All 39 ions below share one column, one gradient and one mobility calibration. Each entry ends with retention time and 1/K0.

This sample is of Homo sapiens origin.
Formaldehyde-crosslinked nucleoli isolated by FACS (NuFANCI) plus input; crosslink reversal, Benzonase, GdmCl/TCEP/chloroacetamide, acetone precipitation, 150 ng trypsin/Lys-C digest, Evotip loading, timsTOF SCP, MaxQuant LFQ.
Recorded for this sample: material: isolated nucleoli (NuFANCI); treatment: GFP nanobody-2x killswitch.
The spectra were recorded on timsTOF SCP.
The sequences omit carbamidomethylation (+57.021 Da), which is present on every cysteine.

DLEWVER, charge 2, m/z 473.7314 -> 1/K0 0.786, RT 31.3 min
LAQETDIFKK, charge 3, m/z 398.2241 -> 1/K0 0.684, RT 23.8 min
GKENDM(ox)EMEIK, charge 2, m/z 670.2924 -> 1/K0 0.941, RT 15.0 min
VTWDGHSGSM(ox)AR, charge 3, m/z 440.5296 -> 1/K0 0.715, RT 13.7 min
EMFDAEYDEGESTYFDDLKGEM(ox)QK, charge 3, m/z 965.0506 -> 1/K0 1.078, RT 44.9 min
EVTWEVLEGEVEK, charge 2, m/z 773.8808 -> 1/K0 1.003, RT 44.2 min
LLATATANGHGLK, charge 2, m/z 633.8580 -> 1/K0 1.000, RT 19.0 min
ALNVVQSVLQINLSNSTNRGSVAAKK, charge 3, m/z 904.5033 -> 1/K0 1.059, RT 46.0 min
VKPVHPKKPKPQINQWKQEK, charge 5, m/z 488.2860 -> 1/K0 0.815, RT 12.7 min
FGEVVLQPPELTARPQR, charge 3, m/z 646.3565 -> 1/K0 0.864, RT 40.0 min
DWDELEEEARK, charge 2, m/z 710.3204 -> 1/K0 0.963, RT 29.2 min
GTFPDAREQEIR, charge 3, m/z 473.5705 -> 1/K0 0.765, RT 20.7 min
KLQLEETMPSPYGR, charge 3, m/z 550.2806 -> 1/K0 0.841, RT 31.9 min
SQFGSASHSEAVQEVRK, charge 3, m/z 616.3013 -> 1/K0 0.882, RT 15.1 min
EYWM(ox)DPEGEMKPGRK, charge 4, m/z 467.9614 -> 1/K0 0.731, RT 23.7 min
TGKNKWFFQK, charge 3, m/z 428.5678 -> 1/K0 0.726, RT 24.8 min
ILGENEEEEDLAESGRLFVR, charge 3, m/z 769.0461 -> 1/K0 1.015, RT 42.4 min
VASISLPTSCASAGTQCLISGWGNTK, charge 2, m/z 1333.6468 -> 1/K0 1.353, RT 47.4 min
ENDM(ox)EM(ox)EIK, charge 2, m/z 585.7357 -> 1/K0 0.864, RT 12.0 min
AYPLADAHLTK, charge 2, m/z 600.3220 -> 1/K0 0.949, RT 25.5 min
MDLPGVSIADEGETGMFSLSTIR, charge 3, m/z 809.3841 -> 1/K0 1.045, RT 57.6 min
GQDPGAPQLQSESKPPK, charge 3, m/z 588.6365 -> 1/K0 0.781, RT 16.7 min
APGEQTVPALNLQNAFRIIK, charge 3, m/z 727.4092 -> 1/K0 0.983, RT 51.8 min
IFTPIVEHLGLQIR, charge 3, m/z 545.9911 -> 1/K0 0.846, RT 48.4 min
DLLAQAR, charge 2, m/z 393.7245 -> 1/K0 0.768, RT 19.4 min
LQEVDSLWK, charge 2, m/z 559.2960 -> 1/K0 0.863, RT 35.6 min
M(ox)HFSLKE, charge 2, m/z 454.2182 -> 1/K0 0.755, RT 17.6 min
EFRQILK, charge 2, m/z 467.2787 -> 1/K0 0.795, RT 20.9 min
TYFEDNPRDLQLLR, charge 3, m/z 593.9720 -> 1/K0 0.875, RT 39.2 min
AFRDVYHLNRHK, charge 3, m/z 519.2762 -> 1/K0 0.798, RT 15.0 min
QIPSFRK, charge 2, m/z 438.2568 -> 1/K0 0.770, RT 17.5 min
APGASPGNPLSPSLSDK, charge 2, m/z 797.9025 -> 1/K0 1.041, RT 28.5 min
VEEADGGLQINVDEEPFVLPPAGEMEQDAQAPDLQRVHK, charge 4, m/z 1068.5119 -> 1/K0 0.981, RT 49.5 min
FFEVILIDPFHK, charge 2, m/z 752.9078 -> 1/K0 1.069, RT 57.9 min
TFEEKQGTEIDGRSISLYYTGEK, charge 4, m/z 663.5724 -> 1/K0 0.894, RT 33.7 min
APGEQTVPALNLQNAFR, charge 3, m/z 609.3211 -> 1/K0 0.907, RT 45.0 min
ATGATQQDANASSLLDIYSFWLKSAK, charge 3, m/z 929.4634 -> 1/K0 1.124, RT 61.0 min
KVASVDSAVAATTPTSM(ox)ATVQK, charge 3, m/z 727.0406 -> 1/K0 0.898, RT 23.6 min
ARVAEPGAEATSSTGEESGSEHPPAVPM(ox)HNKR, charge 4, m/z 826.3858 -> 1/K0 0.973, RT 15.5 min